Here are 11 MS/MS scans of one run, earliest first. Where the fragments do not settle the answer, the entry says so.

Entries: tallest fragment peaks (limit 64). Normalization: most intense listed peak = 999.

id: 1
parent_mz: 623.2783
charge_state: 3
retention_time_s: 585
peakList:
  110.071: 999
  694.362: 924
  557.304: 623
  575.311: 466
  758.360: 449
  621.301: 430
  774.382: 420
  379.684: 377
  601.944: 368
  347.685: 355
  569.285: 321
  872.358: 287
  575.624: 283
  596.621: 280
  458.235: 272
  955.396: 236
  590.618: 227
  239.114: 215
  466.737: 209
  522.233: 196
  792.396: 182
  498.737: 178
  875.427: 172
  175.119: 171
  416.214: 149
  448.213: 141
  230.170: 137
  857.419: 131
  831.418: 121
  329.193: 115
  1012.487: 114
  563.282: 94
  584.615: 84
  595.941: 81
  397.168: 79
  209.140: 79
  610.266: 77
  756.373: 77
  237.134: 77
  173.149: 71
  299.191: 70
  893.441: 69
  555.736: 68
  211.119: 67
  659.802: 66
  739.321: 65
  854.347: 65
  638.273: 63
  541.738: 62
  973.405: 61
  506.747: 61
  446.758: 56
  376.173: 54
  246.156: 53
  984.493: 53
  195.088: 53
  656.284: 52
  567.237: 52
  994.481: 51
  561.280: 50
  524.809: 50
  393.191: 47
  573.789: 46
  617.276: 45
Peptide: [TMT6plex]-S[Phospho]TSATDTHHVEM[Oxidation]AR 0.99
Modifications: a TMT 6/10/11-plex tag on the N-terminus, phosphorylation on S1 and oxidation on M12; Bonds covered: 10 of 13; Source protein: Branched-chain alpha-ketoacid dehydrogenase kinase (BCKDK, O14874); Position in protein: 31-44
Peak identities:
110.071 Imm-H
175.119 y1+
209.140 HV-CO internal
211.119 TH-CO internal
230.170 whole tag
237.134 HV internal
239.114 TH internal
246.156 y2+
329.193 y3-CH4SO+
347.685 y6-CH4SO++
376.173 THH internal
379.684 y6++
393.191 y3+
397.168 b1+
416.214 y7-CH4SO++
448.213 y7++
458.235 y4-CH4SO+
466.737 y8-CH4SO++
498.737 y8++
506.747 b8-H3PO4++
522.233 y4+
555.736 b8++
557.304 y5-CH4SO+
567.237 b3-H2O+
590.618 precursor-H3PO4+++
601.944 precursor-CH4SO+++
617.276 precursor-H2O+++
621.301 y5+
638.273 b4-H2O+
656.284 b4+
694.362 y6-CH4SO+
739.321 b5-H2O+
758.360 y6+
774.382 b6-H3PO4+
831.418 y7-CH4SO+
854.347 b6-H2O+
872.358 b6+
875.427 b7-H3PO4+
955.396 b7-H2O+
973.405 b7+
1012.487 b8-H3PO4+

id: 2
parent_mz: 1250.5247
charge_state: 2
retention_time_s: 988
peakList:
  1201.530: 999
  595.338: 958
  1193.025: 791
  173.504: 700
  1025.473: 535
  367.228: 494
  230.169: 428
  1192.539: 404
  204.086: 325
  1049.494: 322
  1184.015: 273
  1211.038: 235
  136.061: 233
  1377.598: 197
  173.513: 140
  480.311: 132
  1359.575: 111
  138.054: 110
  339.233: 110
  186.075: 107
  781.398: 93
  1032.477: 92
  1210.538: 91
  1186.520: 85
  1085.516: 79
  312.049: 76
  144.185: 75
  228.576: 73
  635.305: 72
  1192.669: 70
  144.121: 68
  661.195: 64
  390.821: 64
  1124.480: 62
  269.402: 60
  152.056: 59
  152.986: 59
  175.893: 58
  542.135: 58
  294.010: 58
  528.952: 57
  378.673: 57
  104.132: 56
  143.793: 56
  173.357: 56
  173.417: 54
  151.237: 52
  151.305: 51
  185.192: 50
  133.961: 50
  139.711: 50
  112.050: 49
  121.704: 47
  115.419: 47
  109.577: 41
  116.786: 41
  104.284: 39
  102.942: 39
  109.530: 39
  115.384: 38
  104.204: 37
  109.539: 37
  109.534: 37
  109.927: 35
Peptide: [TMT6plex]-HLDGEEDGS[Phospho]SDQSQASGTTGGR 0.50; or [TMT6plex]-HLDGEEDGSS[Phospho]DQSQASGTTGGR 0.40
Same sequence; the site is what is uncertain.
Source protein: Melanoma-associated antigen D2 (MAGED2, Q9UNF1); Position in protein: 182-203
Peak identities, assuming the first:
230.169 whole tag
339.233 a1+
367.228 b1+
480.311 b2+
595.338 b3+
635.305 y7+
781.398 b5+
1025.473 b7+
1049.494 y11+
1201.530 precursor-H3PO4++
1377.598 y15-H3PO4+

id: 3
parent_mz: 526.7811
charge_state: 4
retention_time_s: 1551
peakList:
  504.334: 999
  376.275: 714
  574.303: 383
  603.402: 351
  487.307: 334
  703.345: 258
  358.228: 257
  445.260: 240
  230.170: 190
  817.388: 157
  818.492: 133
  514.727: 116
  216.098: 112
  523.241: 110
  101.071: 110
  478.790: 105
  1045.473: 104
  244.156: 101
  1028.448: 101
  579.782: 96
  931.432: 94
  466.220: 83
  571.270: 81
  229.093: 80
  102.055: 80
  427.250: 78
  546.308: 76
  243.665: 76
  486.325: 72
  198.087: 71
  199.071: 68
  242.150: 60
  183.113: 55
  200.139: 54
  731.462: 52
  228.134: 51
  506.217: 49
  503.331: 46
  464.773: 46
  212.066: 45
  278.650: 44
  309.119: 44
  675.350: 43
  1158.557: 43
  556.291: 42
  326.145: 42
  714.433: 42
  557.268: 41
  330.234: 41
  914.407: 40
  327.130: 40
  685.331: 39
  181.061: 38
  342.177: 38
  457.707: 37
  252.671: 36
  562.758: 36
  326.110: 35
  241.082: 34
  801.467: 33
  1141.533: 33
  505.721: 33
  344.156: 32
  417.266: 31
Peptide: [TMT6plex]-QSEENNNLQSQVQK[TMT6plex] 0.99
Modifications: a TMT 6/10/11-plex tag on the N-terminus and a TMT 6/10/11-plex tag on K14; Bonds covered: 13 of 13; Source protein: Retrotransposon-derived protein PEG10 (PEG10, Q86TG7); Position in protein: 23-36
Peak identities:
101.071 Imm-Q
102.055 Imm-E
198.087 QS-H2O internal
200.139 NL-CO internal
216.098 QS internal
228.134 NL internal
229.093 NN internal
230.170 whole tag
242.150 LQ internal
244.156 y2-NH3++
252.671 y2++
326.145 QSQ-H2O internal
330.234 a1+
342.177 NNL internal
344.156 QSQ internal
358.228 b1+
376.275 y1+
417.266 a2+
427.250 b2-H2O+
445.260 b2+
464.773 y6-H2O++
486.325 y2-H2O+
487.307 y2-NH3+
504.334 y2+
546.308 a3+
556.291 b3-H2O+
574.303 b3+
603.402 y3+
675.350 a4+
685.331 b4-H2O+
703.345 b4+
714.433 y4-NH3+
731.462 y4+
801.467 y5-NH3+
817.388 b5+
818.492 y5+
914.407 b6-NH3+
931.432 b6+
1028.448 b7-NH3+
1045.473 b7+
1141.533 b8-NH3+
1158.557 b8+

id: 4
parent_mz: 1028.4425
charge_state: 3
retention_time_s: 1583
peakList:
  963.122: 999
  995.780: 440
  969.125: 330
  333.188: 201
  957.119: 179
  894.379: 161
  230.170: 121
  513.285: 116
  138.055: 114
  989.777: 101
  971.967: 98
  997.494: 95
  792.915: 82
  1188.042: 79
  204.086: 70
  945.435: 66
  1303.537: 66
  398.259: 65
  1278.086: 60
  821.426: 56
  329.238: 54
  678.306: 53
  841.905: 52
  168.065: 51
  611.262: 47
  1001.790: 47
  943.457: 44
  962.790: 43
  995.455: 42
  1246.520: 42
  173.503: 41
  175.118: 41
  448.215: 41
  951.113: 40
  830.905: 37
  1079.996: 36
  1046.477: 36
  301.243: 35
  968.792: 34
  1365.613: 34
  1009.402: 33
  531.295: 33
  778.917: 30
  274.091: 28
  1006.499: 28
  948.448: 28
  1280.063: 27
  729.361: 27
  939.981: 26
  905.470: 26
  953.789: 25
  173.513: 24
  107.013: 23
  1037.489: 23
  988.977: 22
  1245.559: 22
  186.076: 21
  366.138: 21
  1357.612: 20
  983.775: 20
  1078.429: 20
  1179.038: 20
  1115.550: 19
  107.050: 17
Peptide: [TMT6plex]-VS[Phospho]DSESEGPQK[TMT6plex]GPAS[Phospho]DSETEDASR 0.98
Modifications: a TMT 6/10/11-plex tag on the N-terminus, phosphorylation on S2, a TMT 6/10/11-plex tag on K11 and phosphorylation on S15; Bonds covered: 9 of 23; Source protein: Protein IWS1 homolog (IWS1, Q96ST2); Position in protein: 299-322
Peak identities:
175.118 y1+
230.170 whole tag
301.243 a1+
329.238 b1+
333.188 y3+
398.259 b2-H3PO4+
448.215 y4+
513.285 b3-H3PO4+
611.262 b3+
678.306 y6+
729.361 b5-H3PO4+
792.915 b11-H3PO4++
821.426 b12-H3PO4++
830.905 y14-H3PO4++
841.905 b11++
894.379 y8+
905.470 b14-H3PO4++
943.457 y16-H3PO4++
945.435 b7-H3PO4+
971.967 y17-H3PO4++
988.977 b15-H3PO4++
995.780 precursor-H3PO4+++
1009.402 y9+
1046.477 b16-H3PO4++
1078.429 y10-H3PO4+
1079.996 y19-H3PO4++
1188.042 y21-H3PO4++
1245.559 y22-H3PO4++
1246.520 y12-H3PO4+
1303.537 y13-H3PO4+

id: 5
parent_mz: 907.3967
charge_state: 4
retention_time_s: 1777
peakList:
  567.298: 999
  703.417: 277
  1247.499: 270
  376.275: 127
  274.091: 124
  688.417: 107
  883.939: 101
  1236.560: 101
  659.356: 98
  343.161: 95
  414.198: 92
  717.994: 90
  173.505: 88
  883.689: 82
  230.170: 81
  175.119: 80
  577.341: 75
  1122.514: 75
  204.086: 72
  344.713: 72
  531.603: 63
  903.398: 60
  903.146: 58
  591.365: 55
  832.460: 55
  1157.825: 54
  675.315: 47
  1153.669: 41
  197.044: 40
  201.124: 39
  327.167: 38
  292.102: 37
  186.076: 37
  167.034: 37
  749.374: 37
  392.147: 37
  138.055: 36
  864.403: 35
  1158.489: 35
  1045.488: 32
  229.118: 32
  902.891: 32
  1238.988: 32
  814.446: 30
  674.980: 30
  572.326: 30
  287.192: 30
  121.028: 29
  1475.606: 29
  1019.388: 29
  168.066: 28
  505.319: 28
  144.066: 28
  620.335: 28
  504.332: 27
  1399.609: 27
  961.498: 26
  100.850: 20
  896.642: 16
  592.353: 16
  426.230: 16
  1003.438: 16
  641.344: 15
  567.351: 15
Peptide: [TMT6plex]-GPTSSPC[Carbamidomethyl]EEEGDEGEEDRTSDLRDEASSVTR 0.90
Modifications: a TMT 6/10/11-plex tag on the N-terminus and carbamidomethylation on C7; Bonds covered: 12 of 30; Source protein: Zinc finger CCCH domain-containing protein 18 (ZC3H18, Q86VM9); Position in protein: 91-121
Peak identities:
175.119 y1+
201.124 VT internal
229.118 DL internal
230.170 whole tag
287.192 b1+
531.603 y14+++
567.298 y10++
572.326 b4+
620.335 y6+
641.344 b5-H2O+
659.356 b5+
674.980 y18+++
675.315 y18+++ isotope
717.994 y19+++
749.374 y7+
864.403 y8+
902.891 precursor-H2O++++
903.146 precursor-NH3++++
903.398 precursor-NH3++++ isotope
1045.488 b8+
1238.988 b21-NH3++
1247.499 b21++
1475.606 b12+

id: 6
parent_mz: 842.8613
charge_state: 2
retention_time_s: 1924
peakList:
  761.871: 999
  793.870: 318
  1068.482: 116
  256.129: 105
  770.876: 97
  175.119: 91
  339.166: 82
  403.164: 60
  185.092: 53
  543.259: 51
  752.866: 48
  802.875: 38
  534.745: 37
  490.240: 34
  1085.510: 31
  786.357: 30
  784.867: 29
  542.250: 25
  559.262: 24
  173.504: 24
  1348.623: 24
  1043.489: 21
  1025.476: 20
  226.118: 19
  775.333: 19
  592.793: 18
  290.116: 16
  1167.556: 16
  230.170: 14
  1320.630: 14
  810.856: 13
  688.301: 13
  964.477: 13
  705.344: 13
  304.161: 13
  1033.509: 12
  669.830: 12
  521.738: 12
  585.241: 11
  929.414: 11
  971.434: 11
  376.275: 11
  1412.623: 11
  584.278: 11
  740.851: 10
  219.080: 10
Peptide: [Acetyl]-AAAM[Oxidation]VPGRSES[Phospho]WER 0.90; or [Acetyl]-AAAM[Oxidation]VPGRS[Phospho]ESWER 0.05
Same sequence; the site is what is uncertain.
Modifications: acetylation on the N-terminus, oxidation on M4 and phosphorylation on S11; Bonds covered: 6 of 13; Source protein: 5-hydroxymethyl-dUMP N-hydrolase (DNPH1, O43598); Position in protein: 2-15
Peak identities, assuming the first:
175.119 y1+
185.092 b2+
256.129 b3+
290.116 AAM[Oxidation] internal
304.161 y2+
339.166 b4-CH4SO+
403.164 b4+
490.240 y3+
543.259 y9-H3PO4++
559.262 y4-H3PO4+
592.793 y10-H3PO4++
688.301 y5-H3PO4+
775.333 y6-H3PO4+
793.870 precursor-H3PO4++
810.856 precursor-CH4SO++
964.477 b10-CH4SO+
1085.510 y9-H3PO4+
1412.623 b13-H3PO4+

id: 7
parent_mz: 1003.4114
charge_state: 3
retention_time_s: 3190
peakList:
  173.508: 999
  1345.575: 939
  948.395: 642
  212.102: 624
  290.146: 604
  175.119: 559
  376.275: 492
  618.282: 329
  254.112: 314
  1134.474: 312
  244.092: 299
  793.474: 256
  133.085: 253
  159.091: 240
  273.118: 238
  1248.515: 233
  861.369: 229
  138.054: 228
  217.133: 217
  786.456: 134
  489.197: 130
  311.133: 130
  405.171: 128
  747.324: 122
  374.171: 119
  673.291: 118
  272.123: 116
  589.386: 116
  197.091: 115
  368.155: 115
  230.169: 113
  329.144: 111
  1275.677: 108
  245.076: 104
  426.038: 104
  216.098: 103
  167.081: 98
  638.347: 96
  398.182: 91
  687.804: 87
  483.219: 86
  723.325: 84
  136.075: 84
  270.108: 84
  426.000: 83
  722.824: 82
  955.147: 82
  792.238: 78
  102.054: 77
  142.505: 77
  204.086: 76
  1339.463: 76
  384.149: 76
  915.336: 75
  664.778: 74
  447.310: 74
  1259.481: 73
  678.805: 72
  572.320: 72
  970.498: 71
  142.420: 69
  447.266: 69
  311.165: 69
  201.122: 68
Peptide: [Acetyl]-ATGGGPFEDGM[Oxidation]NDQDLPNWSNENVDDR 0.99
Modifications: acetylation on the N-terminus and oxidation on M11; Bonds covered: 13 of 26; Source protein: Pericentriolar material 1 protein (PCM1, Q15154); Position in protein: 2-28
Peak identities:
102.054 Imm-E
159.091 Imm-W
175.119 y1+
197.091 b2-H2O+
212.102 PN internal
216.098 TGG internal
244.092 DQ internal
245.076 ED internal
254.112 b3-H2O+
272.123 b3+
273.118 y2-NH3+
290.146 y2+
311.133 b4-H2O+
329.144 b4+
368.155 b5-H2O+
374.171 y6++
398.182 PNW internal
405.171 y3+
483.219 b6+
489.197 PFED internal
618.282 y5+
664.778 y11-NH3++
673.291 y11++
747.324 y6+
861.369 y7+
948.395 y8+
1134.474 y9+
1248.515 y10+
1345.575 y11+

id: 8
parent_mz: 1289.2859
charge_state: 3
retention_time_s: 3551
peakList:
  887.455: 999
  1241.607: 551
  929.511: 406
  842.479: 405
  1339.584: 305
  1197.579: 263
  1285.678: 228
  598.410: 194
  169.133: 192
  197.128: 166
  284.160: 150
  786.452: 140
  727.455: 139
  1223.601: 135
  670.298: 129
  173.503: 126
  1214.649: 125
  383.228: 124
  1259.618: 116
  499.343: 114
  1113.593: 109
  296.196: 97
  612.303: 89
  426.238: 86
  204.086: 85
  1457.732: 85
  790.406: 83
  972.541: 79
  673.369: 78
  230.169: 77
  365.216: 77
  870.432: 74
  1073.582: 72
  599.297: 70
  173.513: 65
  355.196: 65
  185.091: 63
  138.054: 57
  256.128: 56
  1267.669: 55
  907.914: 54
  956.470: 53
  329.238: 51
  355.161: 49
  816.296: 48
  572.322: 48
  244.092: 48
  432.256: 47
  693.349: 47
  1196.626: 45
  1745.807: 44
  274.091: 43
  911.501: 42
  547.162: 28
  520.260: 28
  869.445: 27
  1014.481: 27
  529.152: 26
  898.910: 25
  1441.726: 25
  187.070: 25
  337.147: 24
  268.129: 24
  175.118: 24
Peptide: [TMT6plex]-VGLVEDSPSTAGDGDDSPVVSLTVPSTS[Phospho]PPSSSGLSR 0.95
Modifications: a TMT 6/10/11-plex tag on the N-terminus and phosphorylation on S28; Bonds covered: 16 of 36; Source protein: Phosphofurin acidic cluster sorting protein 1 (PACS1, Q6VY07); Position in protein: 754-790
Peak identities:
169.133 PV-CO internal
175.118 y1+
185.091 SP internal
197.128 PV internal
230.169 whole tag
244.092 AGD internal
284.160 SPV internal
296.196 PVV internal
329.238 b1+
383.228 SPVV internal
432.256 y4+
499.343 b3+
598.410 b4+
670.298 y13++
693.349 y7+
727.455 b5+
790.406 y8+
842.479 b6+
869.445 y9-H2O+
870.432 y9-NH3+
887.455 y9+
911.501 b7-H2O+
929.511 b7+
956.470 y10-H3PO4+
1113.593 b9+
1196.626 b10-H2O+
1214.649 b10+
1241.607 y13-H3PO4+
1267.669 b11-H2O+
1285.678 b11+
1339.584 y13+
1441.726 y15-H3PO4+
1457.732 b13+

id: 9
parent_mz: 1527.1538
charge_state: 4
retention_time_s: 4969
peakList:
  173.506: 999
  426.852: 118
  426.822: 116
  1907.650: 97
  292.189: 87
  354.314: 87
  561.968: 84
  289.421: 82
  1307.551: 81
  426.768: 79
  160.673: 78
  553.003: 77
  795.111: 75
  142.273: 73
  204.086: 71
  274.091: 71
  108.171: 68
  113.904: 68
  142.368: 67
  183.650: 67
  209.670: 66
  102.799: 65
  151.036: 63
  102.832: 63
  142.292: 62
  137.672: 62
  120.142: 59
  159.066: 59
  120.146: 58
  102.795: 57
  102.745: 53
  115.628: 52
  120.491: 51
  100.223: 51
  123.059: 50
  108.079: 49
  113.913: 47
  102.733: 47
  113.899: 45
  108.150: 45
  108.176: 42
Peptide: unassigned

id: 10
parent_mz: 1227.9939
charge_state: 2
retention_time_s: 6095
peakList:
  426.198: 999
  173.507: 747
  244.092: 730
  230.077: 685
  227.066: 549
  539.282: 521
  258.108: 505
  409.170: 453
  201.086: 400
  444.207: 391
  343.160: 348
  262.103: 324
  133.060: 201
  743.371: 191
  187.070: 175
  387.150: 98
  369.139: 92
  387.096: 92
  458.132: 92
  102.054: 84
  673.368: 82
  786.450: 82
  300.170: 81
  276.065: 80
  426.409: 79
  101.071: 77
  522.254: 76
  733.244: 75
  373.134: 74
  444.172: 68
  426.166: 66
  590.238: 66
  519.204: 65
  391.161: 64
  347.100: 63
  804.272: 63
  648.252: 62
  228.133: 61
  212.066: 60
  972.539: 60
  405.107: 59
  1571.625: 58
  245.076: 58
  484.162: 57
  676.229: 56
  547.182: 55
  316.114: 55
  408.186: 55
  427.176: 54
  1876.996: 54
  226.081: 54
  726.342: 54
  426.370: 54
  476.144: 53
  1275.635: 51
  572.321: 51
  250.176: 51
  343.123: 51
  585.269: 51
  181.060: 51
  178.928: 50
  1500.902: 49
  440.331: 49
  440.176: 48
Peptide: no peptide assigned

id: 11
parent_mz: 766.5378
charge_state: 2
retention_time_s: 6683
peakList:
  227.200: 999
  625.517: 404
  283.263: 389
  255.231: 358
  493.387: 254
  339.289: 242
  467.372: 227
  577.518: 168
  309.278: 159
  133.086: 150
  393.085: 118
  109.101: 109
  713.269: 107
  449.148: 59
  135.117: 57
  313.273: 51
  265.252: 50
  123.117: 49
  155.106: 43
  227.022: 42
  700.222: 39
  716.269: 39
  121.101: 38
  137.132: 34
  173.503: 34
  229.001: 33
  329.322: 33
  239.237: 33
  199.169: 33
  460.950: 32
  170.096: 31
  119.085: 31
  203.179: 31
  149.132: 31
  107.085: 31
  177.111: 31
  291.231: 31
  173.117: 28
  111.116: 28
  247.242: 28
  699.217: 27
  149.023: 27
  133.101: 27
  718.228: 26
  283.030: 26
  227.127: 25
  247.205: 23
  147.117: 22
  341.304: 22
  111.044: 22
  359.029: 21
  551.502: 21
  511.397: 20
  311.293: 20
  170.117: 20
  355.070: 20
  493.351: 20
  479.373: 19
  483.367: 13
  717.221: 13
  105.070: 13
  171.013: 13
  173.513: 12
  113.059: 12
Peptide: no confident match

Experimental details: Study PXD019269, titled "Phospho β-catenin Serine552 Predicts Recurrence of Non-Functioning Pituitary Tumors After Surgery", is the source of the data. The sample derives from Homo sapiens. Phosphoproteomic comparison of non-functioning pituitary neuroendocrine tumours grouped as non-invasive/non-recurrent, invasive and recurrent, aiming to find phosphorylation markers of recurrence after surgery. Tumour lysates were pooled per subgroup, TMT 4-plex labelled, combined, fractionated into 12 fractions and each fraction run in duplicate. Recorded for this sample: material: pituitary tumour tissue; clinical group: non-functioning pituitary tumour; extract: TiO2 phosphopeptide enrichment; tmt channels: non-invasive/non-recurrent (126), invasive (127, 129), recurrent (130); fraction: bRPLC fraction 12. Proteins were proteolysed with trypsin. Setup: LTQ Orbitrap, HCD.